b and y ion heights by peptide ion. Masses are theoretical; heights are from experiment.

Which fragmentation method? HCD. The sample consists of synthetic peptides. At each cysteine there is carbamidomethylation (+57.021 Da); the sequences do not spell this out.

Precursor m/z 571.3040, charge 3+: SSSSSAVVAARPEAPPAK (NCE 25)
```text
147.113,6.3 "y1"
175.071,36.9 "b2"
262.103,3.0 "b3"
349.135,2.5 "b4"
412.255,6.0 "y4"
433.248,3.0 "y8^2"
436.167,1.4 "b5"
468.767,7.6 "y9^2"
483.293,3.0 "y5"
504.285,15.9 "y10^2"
507.205,2.4 "b6"
553.819,34.2 "y11^2"
603.354,46.0 "y12^2"
638.872,34.8 "y13^2"
682.388,47.5 "y14^2"
705.341,2.8 "b8"
709.388,5.4 "y7"
725.904,45.6 "y15^2"
769.420,100.0 "y16^2"
812.936,8.1 "y17^2"
```

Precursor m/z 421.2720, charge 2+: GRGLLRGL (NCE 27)
```text
132.102,16.9 "y1"
189.123,23.3 "y2"
214.130,19.2 "b2"
271.151,2.5 "b3"
327.214,62.6 "b6^2"
345.224,9.3 "y3"
355.725,10.4 "b7^2"
458.309,21.6 "y4"
497.319,24.0 "b5"
571.393,9.8 "y5"
628.414,100.0 "y6"
```

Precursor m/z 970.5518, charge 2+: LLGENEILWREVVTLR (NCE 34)
```text
175.119,100.0 "y1"
227.175,21.1 "b2"
284.197,10.8 "b3"
288.203,10.9 "y2"
389.251,16.5 "y3"
413.239,6.1 "b4"
488.319,12.3 "y4"
527.282,2.8 "b5"
529.809,5.7 "y8^2"
586.351,6.1 "y9^2"
587.388,25.4 "y5"
642.893,37.5 "y10^2"
656.325,22.0 "b6"
677.362,5.1 "b11^2"
707.414,6.7 "y11^2"
716.430,20.5 "y6"
726.896,3.1 "b12^2"
764.436,48.1 "y12^2"
769.409,8.1 "b7"
828.957,3.7 "y13^2"
857.468,16.2 "y14^2"
872.531,3.0 "y7"
882.493,2.8 "b8"
914.010,6.6 "y15^2"
1058.611,5.0 "y8"
1068.572,2.2 "b9"
1171.695,3.3 "y9"
1224.674,7.4 "b10"
1353.716,13.9 "b11"
1452.785,7.0 "b12"
1551.853,7.1 "b13"
1652.901,4.5 "b14"
1765.985,11.9 "b15"
```

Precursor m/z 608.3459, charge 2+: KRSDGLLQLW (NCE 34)
```text
205.097,76.0 "y1"
285.203,2.6 "b2"
318.181,53.2 "y2"
329.188,7.4 "b6^2"
372.235,7.3 "b3"
385.730,19.1 "b7^2"
446.240,1.8 "y3"
449.759,52.5 "b8^2"
487.262,15.5 "b4"
506.301,17.8 "b9^2"
544.284,4.4 "b5"
657.368,32.9 "b6"
729.429,1.5 "y6"
770.452,58.7 "b7"
898.510,100.0 "b8"
1011.595,21.3 "b9"
```

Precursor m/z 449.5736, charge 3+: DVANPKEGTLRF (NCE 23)
```text
166.086,5.4 "y1"
215.103,14.4 "b2"
286.140,1.7 "b3"
435.271,1.1 "y3"
474.269,19.2 "y8^2"
531.291,11.0 "y9^2"
566.809,100.0 "y10^2"
593.341,2.4 "y5"
616.343,1.4 "y11^2"
722.383,3.0 "y6"
947.531,1.2 "y8"
```

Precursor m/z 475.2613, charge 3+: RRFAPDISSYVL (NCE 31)
```text
132.102,54.0 "y1"
231.170,7.2 "y2"
372.201,73.7 "b6^2"
428.743,4.6 "b7^2"
472.259,15.0 "b8^2"
515.775,100.0 "b9^2"
597.307,97.2 "b10^2"
646.841,16.0 "b11^2"
1030.543,6.1 "b9"
```

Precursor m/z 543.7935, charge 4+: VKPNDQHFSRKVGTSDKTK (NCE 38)
```text
147.113,42.2 "y1"
228.171,18.2 "b2"
248.160,35.8 "y2"
376.255,24.6 "y3"
491.282,4.2 "y4"
497.607,3.3 "y13^3"
554.293,3.1 "b5"
560.328,2.4 "y10^2"
578.314,4.3 "y5"
578.636,4.1 "y15^3"
603.844,10.8 "y11^2"
605.310,13.0 "b10^2"
616.650,19.5 "y16^3"
649.001,100.0 "y17^3"
669.357,4.9 "b11^2"
677.378,22.7 "y12^2"
679.362,5.3 "y6"
682.352,2.5 "b6"
691.699,7.3 "y18^3"
736.384,15.7 "y7"
745.907,20.6 "y13^2"
809.937,14.3 "y14^2"
835.452,6.7 "y8"
867.450,16.9 "y15^2"
924.472,22.2 "y16^2"
972.998,2.6 "y17^2"
```

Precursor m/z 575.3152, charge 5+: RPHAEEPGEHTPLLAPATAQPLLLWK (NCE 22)
```text
147.113,2.6 "y1"
254.161,4.6 "b2"
296.154,0.8 "b5^2"
333.192,4.7 "y2"
360.675,2.3 "b6^2"
380.844,0.9 "b10^3"
385.252,29.5 "y6^2"
391.220,0.9 "b3"
414.527,6.2 "b11^3"
446.276,3.8 "y3"
449.281,2.9 "y7^2"
484.572,2.7 "b13^3"
484.800,1.5 "y8^2"
522.267,24.2 "b14^3"
535.324,2.2 "y9^2"
545.946,38.0 "b15^3"
559.360,3.7 "y4"
570.763,3.1 "b10^2"
578.297,11.2 "b16^3"
601.976,12.2 "b17^3"
619.369,3.2 "y11^2"
621.286,5.1 "b11^2"
635.659,11.9 "b18^3"
659.338,1.5 "b19^3"
672.444,3.1 "y5"
702.024,1.1 "b20^3"
720.342,0.8 "b6"
726.355,9.5 "b13^2"
734.375,1.3 "b21^3"
769.497,100.0 "y6"
782.897,29.5 "b14^2"
816.498,0.8 "y15^2"
818.416,86.6 "b15^2"
847.459,1.6 "b24^3"
897.556,12.6 "y7"
902.460,9.4 "b17^2"
952.984,1.8 "b18^2"
968.593,3.8 "y8"
988.503,1.5 "b19^2"
1069.641,1.6 "y9"
1241.566,0.6 "b11"
```

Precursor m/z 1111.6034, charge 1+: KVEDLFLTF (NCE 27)
```text
228.171,1.4 "b2"
267.134,2.3 "y2"
357.213,7.9 "b3"
472.240,23.6 "b4"
527.286,1.3 "y4"
585.324,31.1 "b5"
640.370,1.3 "y5"
732.393,60.6 "b6"
845.477,100.0 "b7"
946.524,60.0 "b8"
```